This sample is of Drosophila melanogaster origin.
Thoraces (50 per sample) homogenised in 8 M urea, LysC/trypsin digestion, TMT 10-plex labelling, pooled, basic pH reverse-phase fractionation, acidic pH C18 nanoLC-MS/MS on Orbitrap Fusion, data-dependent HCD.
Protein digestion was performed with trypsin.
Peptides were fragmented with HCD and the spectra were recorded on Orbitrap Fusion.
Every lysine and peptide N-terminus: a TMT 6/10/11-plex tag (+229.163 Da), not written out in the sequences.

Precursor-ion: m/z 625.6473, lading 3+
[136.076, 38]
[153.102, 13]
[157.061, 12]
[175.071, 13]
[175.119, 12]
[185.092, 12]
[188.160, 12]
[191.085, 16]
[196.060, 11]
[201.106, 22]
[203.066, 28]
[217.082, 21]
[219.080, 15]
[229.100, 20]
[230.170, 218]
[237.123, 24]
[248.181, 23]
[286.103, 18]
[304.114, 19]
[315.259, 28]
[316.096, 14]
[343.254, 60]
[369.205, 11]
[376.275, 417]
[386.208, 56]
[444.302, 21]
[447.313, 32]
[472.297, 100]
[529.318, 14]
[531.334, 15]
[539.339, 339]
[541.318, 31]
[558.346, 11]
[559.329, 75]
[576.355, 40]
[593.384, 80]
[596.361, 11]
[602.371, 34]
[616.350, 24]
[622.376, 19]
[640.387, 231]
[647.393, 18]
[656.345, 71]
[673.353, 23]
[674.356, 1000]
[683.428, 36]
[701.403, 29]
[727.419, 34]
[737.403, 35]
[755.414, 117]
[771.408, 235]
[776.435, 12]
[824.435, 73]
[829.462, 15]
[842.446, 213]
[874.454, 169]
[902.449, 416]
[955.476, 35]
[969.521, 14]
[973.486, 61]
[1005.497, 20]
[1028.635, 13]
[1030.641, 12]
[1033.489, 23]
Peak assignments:
| m/z | ion |
|---|---|
| 136.076 | Imm-Y |
| 175.071 | internal-SD-CO |
| 191.085 | internal-MS-CO |
| 201.106 | internal-PM-CO |
| 203.066 | internal-SD |
| 217.082 | internal-ES |
| 219.080 | internal-MS |
| 229.100 | internal-PM |
| 230.170 | intact tag |
| 286.103 | internal-SDT-H2O |
| 304.114 | internal-SDT |
| 315.259 | a1 |
| 343.254 | b1 |
| 369.205 | y4-H2O^2 |
| 376.275 | y1 |
| 444.302 | a2 |
| 472.297 | b2 |
| 531.334 | a3 |
| 539.339 | y2 |
| 541.318 | b3-H2O |
| 559.329 | b3 |
| 622.376 | y3-H2O |
| 640.387 | y3 |
| 656.345 | b4-H2O |
| 674.356 | b4 |
| 737.403 | y4-H2O |
| 755.414 | y4 |
| 771.408 | b5 |
| 824.435 | y5-H2O |
| 842.446 | y5 |
| 874.454 | a6 |
| 902.449 | b6 |
| 955.476 | y6-H2O |
| 973.486 | y6 |
| 1005.497 | a7 |
| 1033.489 | b7 |
Candidates:
  LESDPMMSDTYK (confidence 99%)
Mods: only the fixed ones
Elemental formula: C75[13C]8H133N15[15N]2O27S2
Monoisotopic mass: 1873.9207 Da
Precursor error: -0.4 ppm
Matched intensity: 87%
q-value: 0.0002
Source protein: Fasciclin-1 (Fas1, P10674)
Residues: 474-485
Species: Drosophila melanogaster
Precursor neutral mass: 1873.920 Da